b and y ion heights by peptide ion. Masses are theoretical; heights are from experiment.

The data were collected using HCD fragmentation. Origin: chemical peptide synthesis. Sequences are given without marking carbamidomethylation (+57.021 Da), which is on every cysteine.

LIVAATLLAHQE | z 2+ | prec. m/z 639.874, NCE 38
ion 227.175: 100 b2
ion 413.178: 73 y3
ion 484.215: 29 y4
ion 326.244: 19 b3
ion 276.119: 16 y2
ion 597.299: 15 y5
ion 953.505: 12 y9
ion 811.431: 10 y7
ion 882.468: 10 y8
ion 1052.573: 9 y10
ion 710.383: 7 y6
ion 397.281: 6 b4
ion 569.366: 4 b6
ion 148.060: 2 y1
ion 468.318: 1 b5
ion 355.695: 1 y6^2
ion 1165.658: 1 y11
ion 682.450: 1 b7

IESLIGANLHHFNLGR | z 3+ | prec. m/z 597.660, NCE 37
ion 743.395: 100 y6
ion 618.323: 62 y11^2
ion 606.336: 56 y5
ion 880.454: 55 y7
ion 243.134: 54 b2
ion 674.865: 37 y12^2
ion 1235.639: 34 y11
ion 330.166: 29 b3
ion 774.923: 20 y14^2
ion 440.730: 19 y7^2
ion 459.267: 18 y4
ion 993.538: 14 y8
ion 1107.581: 14 y9
ion 175.119: 12 y1
ion 232.140: 11 y2
ion 589.812: 11 y10^2
ion 372.201: 10 y6^2
ion 554.294: 10 y9^2
ion 731.407: 8 y13^2
ion 1348.723: 8 y12
ion 345.224: 7 y3
ion 497.272: 6 y8^2
ion 1178.618: 6 y10
ion 666.857: 6 b12^2
ion 839.445: 4 y15^2
ion 443.250: 4 b4
ion 780.420: 1 b14^2
ion 1332.706: 1 b12

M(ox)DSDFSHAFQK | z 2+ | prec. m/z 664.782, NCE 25
ion 533.751: 100 y9^2
ion 263.070: 99 b2
ion 1066.495: 91 y9
ion 864.436: 79 y7
ion 147.113: 61 y1
ion 717.368: 61 y6
ion 979.463: 58 y8
ion 465.129: 50 b4
ion 1054.393: 47 b9
ion 493.277: 47 y4
ion 275.171: 43 y2
ion 630.336: 42 y5
ion 1182.452: 42 b10
ion 422.240: 41 y3
ion 907.325: 36 b8
ion 1181.522: 34 y10
ion 836.288: 28 b7
ion 350.102: 25 b3
ion 591.265: 17 y10^2
ion 612.197: 16 b5
ion 432.722: 8 y7^2

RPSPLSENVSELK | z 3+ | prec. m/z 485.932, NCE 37
ion 341.193: 100 b3
ion 476.271: 70 y4
ion 254.161: 58 b2
ion 551.330: 58 b5
ion 260.197: 49 y2
ion 147.113: 28 y1
ion 638.362: 28 b6
ion 689.383: 27 y6
ion 767.405: 23 b7
ion 575.340: 22 y5
ion 881.448: 21 b8
ion 905.457: 13 y8
ion 219.627: 11 b4^2
ion 389.239: 9 y3
ion 818.425: 8 y7
ion 438.246: 6 b4
ion 319.685: 5 b6^2
ion 441.227: 2 b8^2
ion 490.762: 1 b9^2
ion 1018.542: 1 y9
ion 655.341: 1 b12^2
ion 171.100: 1 b3^2
ion 276.169: 1 b5^2
ion 238.639: 1 y4^2

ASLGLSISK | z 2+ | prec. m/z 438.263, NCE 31
ion 604.366: 100 y6
ion 717.451: 44 y7
ion 159.076: 23 b2
ion 434.261: 18 y4
ion 234.145: 16 y2
ion 804.483: 15 y8
ion 547.345: 14 y5
ion 359.229: 13 y7^2
ion 147.113: 10 y1
ion 347.229: 6 y3
ion 329.182: 4 b4

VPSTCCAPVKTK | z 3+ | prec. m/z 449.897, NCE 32
ion 572.377: 100 y5
ion 624.807: 32 y11^2
ion 376.255: 29 y3
ion 248.160: 27 y2
ion 576.281: 27 y10^2
ion 286.692: 26 y5^2
ion 197.128: 17 b2
ion 482.241: 17 y8^2
ion 532.765: 17 y9^2
ion 643.414: 16 y6
ion 803.444: 13 y7
ion 475.324: 12 y4
ion 147.113: 12 y1
ion 963.475: 9 y8
ion 545.239: 6 b5
ion 1151.555: 5 y10
ion 1064.523: 5 y9
ion 705.269: 4 b6
ion 873.359: 3 b8
ion 385.208: 3 b4
ion 776.307: 2 b7
ion 322.211: 1 y6^2

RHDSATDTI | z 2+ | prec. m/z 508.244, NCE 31
ion 783.338: 100 b7
ion 392.173: 55 b7^2
ion 567.263: 30 b5
ion 233.150: 27 y2
ion 132.102: 26 y1
ion 884.386: 26 b8
ion 668.311: 22 b6
ion 334.659: 15 b6^2
ion 409.194: 14 b3
ion 248.617: 13 b4^2
ion 496.226: 11 b4
ion 442.696: 9 b8^2
ion 284.135: 7 b5^2
ion 294.167: 6 b2

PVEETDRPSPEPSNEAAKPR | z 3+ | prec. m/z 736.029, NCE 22
ion 1005.480: 100 y18^2
ion 485.259: 81 y9^2
ion 197.128: 56 b2
ion 619.288: 41 b11^2
ion 768.400: 27 y14^2
ion 940.958: 26 y17^2
ion 598.307: 23 y11^2
ion 1237.570: 18 b11
ion 326.171: 17 b3
ion 832.874: 14 b15^2
ion 876.437: 13 y16^2
ion 542.341: 13 y5
ion 969.511: 12 y9
ion 1055.014: 12 y19^2
ion 1011.474: 11 b9
ion 272.172: 10 y2
ion 827.389: 9 b7
ion 868.392: 8 b16^2
ion 690.349: 8 y13^2
ion 711.331: 7 b13^2
ion 455.214: 7 b4
ion 667.815: 7 b12^2

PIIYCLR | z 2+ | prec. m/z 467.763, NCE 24
ion 724.381: 100 y5
ion 211.144: 72 b2
ion 611.297: 40 y4
ion 837.465: 18 y6
ion 324.228: 17 b3
ion 448.234: 13 y3
ion 175.119: 5 y1
ion 419.236: 3 y6^2
ion 288.203: 2 y2
ion 362.694: 2 y5^2
ion 487.292: 2 b4